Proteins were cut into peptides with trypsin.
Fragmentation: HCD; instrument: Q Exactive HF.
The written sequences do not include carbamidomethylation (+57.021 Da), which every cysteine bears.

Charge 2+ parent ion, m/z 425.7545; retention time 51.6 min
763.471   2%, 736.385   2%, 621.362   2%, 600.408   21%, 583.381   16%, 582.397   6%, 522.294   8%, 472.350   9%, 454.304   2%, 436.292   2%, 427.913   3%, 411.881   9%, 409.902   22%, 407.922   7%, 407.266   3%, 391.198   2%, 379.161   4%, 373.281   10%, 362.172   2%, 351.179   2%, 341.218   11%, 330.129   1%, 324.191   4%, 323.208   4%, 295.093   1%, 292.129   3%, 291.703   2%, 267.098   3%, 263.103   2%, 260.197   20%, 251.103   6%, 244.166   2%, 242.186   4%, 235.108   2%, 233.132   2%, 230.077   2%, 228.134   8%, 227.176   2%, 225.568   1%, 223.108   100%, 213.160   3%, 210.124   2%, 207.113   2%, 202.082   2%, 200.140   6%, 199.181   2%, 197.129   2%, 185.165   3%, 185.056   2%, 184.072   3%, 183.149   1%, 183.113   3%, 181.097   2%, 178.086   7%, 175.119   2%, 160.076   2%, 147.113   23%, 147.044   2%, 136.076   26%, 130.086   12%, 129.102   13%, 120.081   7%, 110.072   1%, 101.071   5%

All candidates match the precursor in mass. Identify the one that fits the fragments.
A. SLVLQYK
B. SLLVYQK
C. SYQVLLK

C

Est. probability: 99%
Ion assignments:
147.11	y1
260.20	y2
373.28	y3
472.35	y4
600.41	y5
763.47	y6
251.10	b2
379.16	b3
129.10	y1-H2O
130.09	y1-NH3
242.19	y2-H2O
583.38	y5-NH3
223.11	a2
185.17	internal VL-CO
199.18	internal LL-CO
200.14	internal QV-CO
213.16	internal VL
227.18	internal LL
228.13	internal QV
292.13	internal YQ
341.22	internal QVL
391.20	internal YQV
454.30	internal QVLL
101.07	imm(Q)
136.08	imm(Y)